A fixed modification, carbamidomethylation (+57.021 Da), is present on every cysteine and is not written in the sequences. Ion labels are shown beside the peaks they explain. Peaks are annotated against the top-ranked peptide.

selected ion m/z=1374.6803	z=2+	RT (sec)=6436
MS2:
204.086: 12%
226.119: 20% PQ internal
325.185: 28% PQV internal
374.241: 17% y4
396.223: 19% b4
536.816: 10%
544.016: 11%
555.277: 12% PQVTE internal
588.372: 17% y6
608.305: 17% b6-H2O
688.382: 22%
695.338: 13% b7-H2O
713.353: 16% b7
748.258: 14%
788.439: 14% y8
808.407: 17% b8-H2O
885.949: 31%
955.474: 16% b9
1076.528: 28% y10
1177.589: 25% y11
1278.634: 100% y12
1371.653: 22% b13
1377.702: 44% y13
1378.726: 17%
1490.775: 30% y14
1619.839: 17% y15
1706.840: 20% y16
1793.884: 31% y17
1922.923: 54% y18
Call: APQVTESIESSELVTTCQAETLAGVK, confident
Mods: only the fixed ones
Chemical formula: C115H194N30O45S
Calculated monoisotopic mass: 2747.3535 Da
Precursor mass error: -2.7 ppm
Share of listed intensity explained: 83%
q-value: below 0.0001
Protein match: A-kinase anchor protein 12 (AKAP12, Q02952)
Location: 1123-1148
Organism: Homo sapiens

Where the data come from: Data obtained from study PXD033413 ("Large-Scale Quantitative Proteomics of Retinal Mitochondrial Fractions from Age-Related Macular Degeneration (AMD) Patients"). The biological material was derived from Homo sapiens. Conditions of this sample: material: retinal pigment epithelium, organelle-enriched fraction; clinical group: early AMD (Minnesota Grading System stage 2). Peptides were generated by digestion with trypsin. The instrument in this experiment was Orbitrap Fusion Lumos.